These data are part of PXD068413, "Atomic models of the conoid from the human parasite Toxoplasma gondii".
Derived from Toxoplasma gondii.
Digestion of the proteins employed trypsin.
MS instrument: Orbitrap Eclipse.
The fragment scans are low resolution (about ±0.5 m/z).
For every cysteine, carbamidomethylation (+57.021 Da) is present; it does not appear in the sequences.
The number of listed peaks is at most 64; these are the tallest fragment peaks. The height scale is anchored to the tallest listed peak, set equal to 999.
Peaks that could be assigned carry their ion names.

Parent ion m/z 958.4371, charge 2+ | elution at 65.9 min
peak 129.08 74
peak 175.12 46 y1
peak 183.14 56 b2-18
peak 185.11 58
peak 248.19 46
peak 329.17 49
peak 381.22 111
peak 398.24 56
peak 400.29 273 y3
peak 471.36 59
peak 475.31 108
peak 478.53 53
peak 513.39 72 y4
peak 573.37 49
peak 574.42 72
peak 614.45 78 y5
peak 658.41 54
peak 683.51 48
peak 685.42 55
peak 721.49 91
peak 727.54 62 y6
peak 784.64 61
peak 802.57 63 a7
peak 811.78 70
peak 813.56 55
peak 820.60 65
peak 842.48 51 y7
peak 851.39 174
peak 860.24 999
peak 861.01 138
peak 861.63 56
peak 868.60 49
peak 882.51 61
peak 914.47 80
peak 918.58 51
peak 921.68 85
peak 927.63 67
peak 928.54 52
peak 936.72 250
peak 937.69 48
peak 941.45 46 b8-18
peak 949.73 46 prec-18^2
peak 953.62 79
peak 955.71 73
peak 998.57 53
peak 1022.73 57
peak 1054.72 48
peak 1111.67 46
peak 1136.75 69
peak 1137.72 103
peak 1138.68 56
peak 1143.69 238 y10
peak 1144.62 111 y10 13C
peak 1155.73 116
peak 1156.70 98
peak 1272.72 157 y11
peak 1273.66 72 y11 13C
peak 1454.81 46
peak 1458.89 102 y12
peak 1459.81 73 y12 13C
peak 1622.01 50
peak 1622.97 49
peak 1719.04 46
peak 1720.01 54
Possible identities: {"EAEQWEGEDDLTLPQR": "very high, 99%"}
Monoisotopic mass: 1914.8595 Da; Explained intensity: 26%; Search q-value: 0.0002; Protein match: Apicomplexan specific, related protein (TGME49_219500, S8FZF3); Protein positions: 50-65; Stretches of unproven order: E1-Q4, G7-D9, P14-Q15